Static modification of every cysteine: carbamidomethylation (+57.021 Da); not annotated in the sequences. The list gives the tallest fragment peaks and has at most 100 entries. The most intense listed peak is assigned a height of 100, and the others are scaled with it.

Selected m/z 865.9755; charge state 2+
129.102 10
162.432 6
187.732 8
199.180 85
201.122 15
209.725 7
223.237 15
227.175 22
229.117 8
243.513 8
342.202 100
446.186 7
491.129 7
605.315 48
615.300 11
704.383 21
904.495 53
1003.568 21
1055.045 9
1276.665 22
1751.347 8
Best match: IIDLSDAVTVVSEELK
Estimated probability: 0.90
Modified residues: none; Elemental formula: C76H131N17O28; Monoisotopic mass: 1729.9349 Da; Mass error: +0.9 ppm; Intensity explained: 83%; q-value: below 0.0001; Order taken from the database: S5-A7, T9-V10, S12-K16
Ions assigned: 605.315 (y5), 704.383 (y6 +V), 904.495 (y8 +TV), 1003.568 (y9 +V), 1276.665 (y12 +SDA), 227.175 (b2 +II), 342.202 (b3 +D), 129.102 (y1-H2O), 199.180 (a2), 201.122 (int. LS), 229.117 (int. ID)

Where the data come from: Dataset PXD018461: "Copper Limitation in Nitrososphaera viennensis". Sample origin: Nitrososphaera viennensis EN76. Sample conditions: strain: EN76; material: cells; treatment: copper limitation (TETA chelator); time: 13 days; extract: TRIzol protein extract. The digesting enzyme was trypsin. Source instrument: Q Exactive Plus. Peaks come from MaxQuant's processed lists, in which most multiply charged fragments are given as 1+.